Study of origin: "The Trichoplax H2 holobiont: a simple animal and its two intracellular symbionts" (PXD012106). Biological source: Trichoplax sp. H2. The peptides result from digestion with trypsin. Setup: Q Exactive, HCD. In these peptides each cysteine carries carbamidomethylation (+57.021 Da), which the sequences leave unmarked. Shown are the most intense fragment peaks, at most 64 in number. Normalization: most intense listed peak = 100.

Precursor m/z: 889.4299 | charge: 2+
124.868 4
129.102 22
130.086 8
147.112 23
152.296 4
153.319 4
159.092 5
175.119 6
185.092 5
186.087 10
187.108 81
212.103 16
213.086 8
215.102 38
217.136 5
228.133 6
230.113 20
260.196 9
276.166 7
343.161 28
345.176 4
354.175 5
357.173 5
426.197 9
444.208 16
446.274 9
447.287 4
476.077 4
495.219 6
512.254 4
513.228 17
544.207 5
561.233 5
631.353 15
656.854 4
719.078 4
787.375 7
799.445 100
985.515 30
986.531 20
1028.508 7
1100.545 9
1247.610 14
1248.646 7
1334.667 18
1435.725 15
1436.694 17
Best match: DVQTSFDWPAGQWIK 99%
Monoisotopic mass: 1776.8471 Da | Bond coverage: 11 of 14 | Source protein: glutamyl aminopeptidase (TRIADDRAFT_63839, B3RUZ0) | Location: 608-622
Ion assignments:
124.868 4 ?
129.102 22 y(1)-H2O
130.086 8 y(1)-NH3
147.112 23 y(1)
152.296 4 ?
153.319 4 ?
159.092 5 imm W
175.119 6 ?
185.092 5 ?
186.087 10 GQ internal
187.108 81 a(2)
212.103 16 QT-H2O internal
213.086 8 ?
215.102 38 b(2)
217.136 5 ?
228.133 6 VQ internal
230.113 20 QT internal
260.196 9 y(2)
276.166 7 ?
343.161 28 b(3)
345.176 4 ?
354.175 5 PAGQ internal
357.173 5 ?
426.197 9 b(4)-H2O
444.208 16 b(4)
446.274 9 y(3)
447.287 4 ?
476.077 4 ?
495.219 6 ?
512.254 4 ?
513.228 17 b(5)-H2O
544.207 5 ?
561.233 5 ?
631.353 15 y(5)
656.854 4 ?
719.078 4 ?
787.375 7 ?
799.445 100 y(7)
985.515 30 y(8)
986.531 20 ?
1028.508 7 ?
1100.545 9 y(9)
1247.610 14 y(10)
1248.646 7 ?
1334.667 18 ?
1435.725 15 ?
1436.694 17 ?